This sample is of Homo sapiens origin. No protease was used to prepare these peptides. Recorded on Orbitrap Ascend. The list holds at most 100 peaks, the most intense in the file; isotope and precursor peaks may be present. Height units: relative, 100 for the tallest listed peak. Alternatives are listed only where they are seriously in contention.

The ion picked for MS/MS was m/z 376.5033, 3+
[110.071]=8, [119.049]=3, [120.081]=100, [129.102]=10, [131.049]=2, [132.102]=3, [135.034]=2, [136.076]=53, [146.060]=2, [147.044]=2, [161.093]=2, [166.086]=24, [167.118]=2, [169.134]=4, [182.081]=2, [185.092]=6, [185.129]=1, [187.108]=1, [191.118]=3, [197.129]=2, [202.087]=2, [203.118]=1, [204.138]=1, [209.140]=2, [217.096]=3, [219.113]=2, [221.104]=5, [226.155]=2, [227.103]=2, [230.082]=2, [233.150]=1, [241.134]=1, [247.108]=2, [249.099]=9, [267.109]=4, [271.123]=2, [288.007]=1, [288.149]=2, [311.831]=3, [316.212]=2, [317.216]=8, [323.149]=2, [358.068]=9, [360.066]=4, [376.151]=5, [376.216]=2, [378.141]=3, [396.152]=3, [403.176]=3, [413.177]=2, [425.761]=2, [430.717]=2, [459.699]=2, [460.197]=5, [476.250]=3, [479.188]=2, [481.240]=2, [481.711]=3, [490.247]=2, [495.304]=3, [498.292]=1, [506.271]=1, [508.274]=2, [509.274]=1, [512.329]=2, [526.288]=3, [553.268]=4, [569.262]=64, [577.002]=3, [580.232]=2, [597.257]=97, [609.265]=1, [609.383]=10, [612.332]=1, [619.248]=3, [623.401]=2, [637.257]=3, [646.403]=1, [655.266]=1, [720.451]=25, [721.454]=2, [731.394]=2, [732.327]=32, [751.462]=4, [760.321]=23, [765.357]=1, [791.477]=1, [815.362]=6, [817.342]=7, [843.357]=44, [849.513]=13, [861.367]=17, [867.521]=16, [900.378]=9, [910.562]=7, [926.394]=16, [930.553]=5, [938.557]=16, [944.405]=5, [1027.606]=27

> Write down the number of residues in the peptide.
9 residues long.

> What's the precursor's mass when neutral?
The expression (m/z − 1.00728) × 3 evaluates to 1126.488 Da.

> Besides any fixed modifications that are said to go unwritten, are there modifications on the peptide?
No reportable modification.

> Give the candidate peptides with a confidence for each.
* MRDGHYTTF 0.99

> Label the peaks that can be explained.
| m/z | ion |
|---|---|
| 110.071 | H immonium |
| 120.081 | F immonium |
| 136.076 | Y immonium |
| 166.086 | y1 |
| 271.123 | b2-NH3 |
| 288.149 | b2 |
| 403.176 | b3 |
| 460.197 | b4 |
| 481.711 | b8++ |
| 569.262 | a5 |
| 580.232 | b5-NH3 |
| 597.257 | b5 |
| 732.327 | a6 |
| 760.321 | b6 |
| 843.357 | b7-H2O |
| 861.367 | b7 |
| 944.405 | b8-H2O |

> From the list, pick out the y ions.
y1.

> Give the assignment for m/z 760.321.
What appears at m/z 760.321 is b6, namely the first 6 residues (MRDGHY), charge 1+.

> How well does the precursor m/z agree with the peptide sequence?
Theoretical m/z = 376.5028, thus error = +1.3 ppm.

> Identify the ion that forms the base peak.
m/z 120.081 = F immonium; the immonium ion of phenylalanine.